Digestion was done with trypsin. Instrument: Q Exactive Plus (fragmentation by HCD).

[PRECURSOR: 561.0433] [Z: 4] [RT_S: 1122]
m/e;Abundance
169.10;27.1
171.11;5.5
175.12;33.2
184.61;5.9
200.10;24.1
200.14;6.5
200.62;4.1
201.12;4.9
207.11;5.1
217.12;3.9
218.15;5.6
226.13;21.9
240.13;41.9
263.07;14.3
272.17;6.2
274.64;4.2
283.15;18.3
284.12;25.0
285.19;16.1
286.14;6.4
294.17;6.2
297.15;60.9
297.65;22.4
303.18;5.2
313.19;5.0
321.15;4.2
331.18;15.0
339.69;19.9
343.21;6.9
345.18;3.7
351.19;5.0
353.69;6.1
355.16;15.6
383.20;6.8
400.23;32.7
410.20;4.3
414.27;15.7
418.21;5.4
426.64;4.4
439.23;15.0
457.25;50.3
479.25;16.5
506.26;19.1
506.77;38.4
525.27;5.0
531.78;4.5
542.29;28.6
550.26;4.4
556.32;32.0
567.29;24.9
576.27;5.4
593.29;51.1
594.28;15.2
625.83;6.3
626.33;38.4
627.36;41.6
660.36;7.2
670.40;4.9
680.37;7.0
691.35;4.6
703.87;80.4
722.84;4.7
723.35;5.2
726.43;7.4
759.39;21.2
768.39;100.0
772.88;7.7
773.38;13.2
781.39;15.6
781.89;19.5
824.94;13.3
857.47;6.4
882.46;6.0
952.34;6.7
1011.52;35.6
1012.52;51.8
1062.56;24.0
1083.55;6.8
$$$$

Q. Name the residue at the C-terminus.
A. R, that is, arginine.

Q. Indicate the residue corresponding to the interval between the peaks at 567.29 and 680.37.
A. Gap 113.08: leucine or isoleucine (L/I), residue mass 113.08.

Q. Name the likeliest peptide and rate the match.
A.
  RHGQNLESTRPGVEIQTYR [secure, 99%]

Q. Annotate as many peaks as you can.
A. 768.39 [y13++], 703.87 [y12++], 297.15 [b5++], 593.29 [b5], 175.12 [y1], 567.29 [y4], 1062.56 [y9], 759.39 [y13-H2O++], 781.89 [b14++ isotope], 479.25 [b4], 781.39 [b14++], 439.23 [y3], 824.94 [y14++], 773.38 [b14-NH3++ isotope], 772.88 [b14-NH3++], 660.36 [y11++], 680.37 [y5], 286.14 [internal GVE], 294.17 [b2], 353.69 [b6++], 418.21 [b7++], 576.27 [b5-NH3], 351.19 [b3], 531.78 [y9++], 550.26 [y4-NH3], 321.15 [y2-NH3], 345.18 [b6-NH3++]

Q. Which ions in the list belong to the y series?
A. y1, y3, y4, y5, y9, y11, y12, y13 and y14.

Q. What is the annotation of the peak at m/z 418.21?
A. m/z 418.21 is b7++: the first 7 residues (RHGQNLE), charge 2+.

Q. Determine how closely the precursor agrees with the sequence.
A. With a calculated m/z of 561.0425, the error comes to +1.4 ppm.